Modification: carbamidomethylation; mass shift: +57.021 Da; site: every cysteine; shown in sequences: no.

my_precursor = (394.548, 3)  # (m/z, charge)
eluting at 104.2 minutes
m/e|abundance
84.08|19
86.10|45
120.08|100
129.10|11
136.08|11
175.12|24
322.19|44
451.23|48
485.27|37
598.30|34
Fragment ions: 84.08 (Imm-K-NH3), 86.10 (Imm-L/I), 120.08 (Imm-F), 175.12 (y1), 322.19 (y2), 451.23 (y3), 485.27 (b4), 598.30 (y4)
Top hit: KLQDVFEFR (99%)
Mods: none | Chemical formula: C55H84N14O15 | Explained intensity: 94% | Bonds covered: 5 of 8 | Species: Homo sapiens | Order not fixed by the main ion series: K1-D4

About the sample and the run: Sample origin: Homo sapiens. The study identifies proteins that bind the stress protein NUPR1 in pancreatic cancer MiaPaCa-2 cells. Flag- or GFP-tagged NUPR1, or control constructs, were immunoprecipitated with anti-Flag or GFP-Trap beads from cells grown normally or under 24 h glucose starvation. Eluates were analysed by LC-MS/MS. Proteins were subjected to digestion with trypsin. Note that the data were acquired on Q Exactive Plus with HCD fragmentation.